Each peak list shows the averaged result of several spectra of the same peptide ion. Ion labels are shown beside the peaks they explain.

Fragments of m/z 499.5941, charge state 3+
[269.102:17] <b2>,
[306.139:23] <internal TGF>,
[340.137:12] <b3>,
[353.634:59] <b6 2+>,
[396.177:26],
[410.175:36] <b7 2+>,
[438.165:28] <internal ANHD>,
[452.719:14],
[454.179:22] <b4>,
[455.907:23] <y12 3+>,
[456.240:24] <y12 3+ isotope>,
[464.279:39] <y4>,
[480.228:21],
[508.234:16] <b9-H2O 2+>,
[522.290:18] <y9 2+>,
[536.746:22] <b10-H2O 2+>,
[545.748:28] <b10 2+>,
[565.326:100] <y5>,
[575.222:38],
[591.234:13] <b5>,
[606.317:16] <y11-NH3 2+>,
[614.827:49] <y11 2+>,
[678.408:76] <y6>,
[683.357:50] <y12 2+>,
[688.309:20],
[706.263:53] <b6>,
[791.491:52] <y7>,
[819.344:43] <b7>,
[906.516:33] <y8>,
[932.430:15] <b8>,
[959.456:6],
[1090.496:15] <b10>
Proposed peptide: MHANHDLITGFLK
Match confidence: secure, 99%
Modifications: none; Chemical formula: C67H105N19O18S; Calculated mass: 1495.7606 Da; Intensity explained: 88%; Order not fixed by the main ion series: F11-K13

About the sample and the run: The biological material was derived from Zea mays. The method of fragmentation was CID.